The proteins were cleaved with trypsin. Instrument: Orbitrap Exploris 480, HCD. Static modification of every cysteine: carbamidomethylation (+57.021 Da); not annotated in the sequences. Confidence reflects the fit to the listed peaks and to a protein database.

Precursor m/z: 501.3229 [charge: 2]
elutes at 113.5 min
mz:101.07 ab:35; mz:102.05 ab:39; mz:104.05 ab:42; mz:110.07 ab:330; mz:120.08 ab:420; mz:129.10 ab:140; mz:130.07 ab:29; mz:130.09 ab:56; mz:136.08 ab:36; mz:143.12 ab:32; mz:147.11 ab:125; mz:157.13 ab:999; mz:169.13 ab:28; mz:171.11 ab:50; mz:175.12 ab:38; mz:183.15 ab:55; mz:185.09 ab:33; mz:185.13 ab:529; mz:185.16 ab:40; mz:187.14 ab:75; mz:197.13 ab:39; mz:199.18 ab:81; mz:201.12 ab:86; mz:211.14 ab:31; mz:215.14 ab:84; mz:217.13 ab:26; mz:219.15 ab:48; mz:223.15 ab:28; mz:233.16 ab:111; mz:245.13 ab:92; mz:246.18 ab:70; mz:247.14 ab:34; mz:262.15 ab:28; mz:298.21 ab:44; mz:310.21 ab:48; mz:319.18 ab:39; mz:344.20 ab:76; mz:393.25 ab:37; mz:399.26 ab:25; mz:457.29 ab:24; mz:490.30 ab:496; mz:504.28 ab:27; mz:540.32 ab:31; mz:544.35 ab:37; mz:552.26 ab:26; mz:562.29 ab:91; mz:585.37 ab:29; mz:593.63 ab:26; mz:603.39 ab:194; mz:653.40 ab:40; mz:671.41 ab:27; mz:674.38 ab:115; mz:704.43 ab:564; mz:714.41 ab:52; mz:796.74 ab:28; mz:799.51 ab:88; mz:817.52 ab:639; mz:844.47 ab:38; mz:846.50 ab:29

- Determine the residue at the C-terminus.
  Lysine (K).

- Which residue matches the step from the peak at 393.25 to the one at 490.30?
  Measured gap 97.05 versus residue mass 97.05: a match to proline (P).

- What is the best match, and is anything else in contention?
  * ALLTLPFVK, probability 99%

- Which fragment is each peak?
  {"imm F": 120.08, "y1-H2O": 129.10, "y1-NH3": 130.09, "y1": 147.11, "a2": 157.13, "internal LP-CO": 183.15, "b2": 185.13, "internal LT-CO": 187.14, "internal LT-H2O": 197.13, "internal LP": 211.14, "internal LT": 215.14, "internal PF-CO": 217.13, "internal FV-CO": 219.15, "internal PF": 245.13, "y2": 246.18, "internal FV": 247.14, "b3": 298.21, "internal PFV": 344.20, "y3": 393.25, "b4": 399.26, "y8-NH3^2": 457.29, "y4": 490.30, "y5": 603.39, "y6": 704.43, "y7-H2O": 799.51, "y7": 817.52}

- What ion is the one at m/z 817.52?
  Peak m/z 817.52 -> y7: the last 7 residues (LTLPFVK), charge 1+.

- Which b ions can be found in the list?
  b2, b3 and b4.

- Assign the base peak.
  The ion a2 accounts for m/z 157.13: the first 2 residues (AL), charge 1+, minus CO.

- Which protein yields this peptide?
  Nitrogen fixation protein FixI (fixI, O33533, Rhizobium leguminosarum), residues 57 to 65 (shared; other genes: 2).